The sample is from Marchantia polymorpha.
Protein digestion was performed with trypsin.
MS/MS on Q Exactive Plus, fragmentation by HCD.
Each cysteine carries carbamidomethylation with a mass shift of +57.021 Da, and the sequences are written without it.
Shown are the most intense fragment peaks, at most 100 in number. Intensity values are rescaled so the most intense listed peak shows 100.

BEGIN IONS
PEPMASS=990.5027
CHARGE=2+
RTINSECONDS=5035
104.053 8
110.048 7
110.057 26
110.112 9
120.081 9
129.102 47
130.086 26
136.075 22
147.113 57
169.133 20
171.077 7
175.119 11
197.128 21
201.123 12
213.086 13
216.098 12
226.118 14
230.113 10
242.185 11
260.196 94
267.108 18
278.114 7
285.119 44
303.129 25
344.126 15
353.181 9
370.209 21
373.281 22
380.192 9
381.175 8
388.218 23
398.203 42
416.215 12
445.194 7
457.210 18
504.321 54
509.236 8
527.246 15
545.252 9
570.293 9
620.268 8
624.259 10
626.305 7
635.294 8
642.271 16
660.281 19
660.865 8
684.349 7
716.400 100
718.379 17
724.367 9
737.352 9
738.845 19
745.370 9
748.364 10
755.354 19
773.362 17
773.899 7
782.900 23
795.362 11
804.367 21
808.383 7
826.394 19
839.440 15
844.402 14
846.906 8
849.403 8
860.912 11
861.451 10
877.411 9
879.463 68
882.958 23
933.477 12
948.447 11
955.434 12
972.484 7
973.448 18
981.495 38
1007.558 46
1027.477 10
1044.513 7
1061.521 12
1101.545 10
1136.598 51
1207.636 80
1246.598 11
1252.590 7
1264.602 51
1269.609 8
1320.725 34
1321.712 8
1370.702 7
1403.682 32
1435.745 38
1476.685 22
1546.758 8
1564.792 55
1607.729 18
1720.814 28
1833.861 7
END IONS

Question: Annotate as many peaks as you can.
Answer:
104.053,M immonium
129.102,y(1)-18
130.086,y(1)-17
136.075,Y immonium
147.113,y(1)
201.123,int SI
213.086,int PD
216.098,b(3)
242.185,y(2)-18
260.196,y(2)
285.119,b(4)-18
303.129,b(4)
344.126,int PDM
373.281,y(3)
388.218,a(5)
398.203,b(5)-18
416.215,b(5)
445.194,int SIED
457.210,int PDMI
504.321,y(4)
527.246,b(6)-18
545.252,b(6)
570.293,int PDMII
642.271,b(7)-18
660.281,b(7)
660.865,y(11)^2
716.400,y(6)
718.379,y(12)^2
738.845,b(14)^2
745.370,a(8)
755.354,b(8)-18
773.362,b(8)
773.899,y(13)-18^2
782.900,y(13)^2
795.362,b(15)-18^2
804.367,b(15)^2
826.394,b(9)-18
839.440,y(14)^2
844.402,b(9)
860.912,b(16)^2
861.451,y(7)-18
879.463,y(7)
882.958,y(15)^2
933.477,y(16)^2
955.434,b(10)-18
973.448,b(10)
981.495,prec-18^2
1007.558,y(8)
1101.545,b(11)
1136.598,y(9)
1207.636,y(10)
1246.598,b(12)-18
1264.602,b(12)
1320.725,y(11)
1435.745,y(12)
1476.685,b(14)
1564.792,y(13)
1607.729,b(15)
1720.814,b(16)

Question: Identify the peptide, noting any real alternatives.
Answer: GGTSIEDLAEKYPDMIIK 0.99

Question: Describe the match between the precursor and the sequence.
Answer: The expected m/z is 990.5033, making the error -0.7 ppm.

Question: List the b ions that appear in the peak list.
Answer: b3, b4, b5, b6, b7, b8, b9, b10, b11, b12, b14, b15 and b16.

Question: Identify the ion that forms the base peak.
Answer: At m/z 716.400 the ion is y(6), which denotes the last 6 residues (PDMIIK), charge 1+.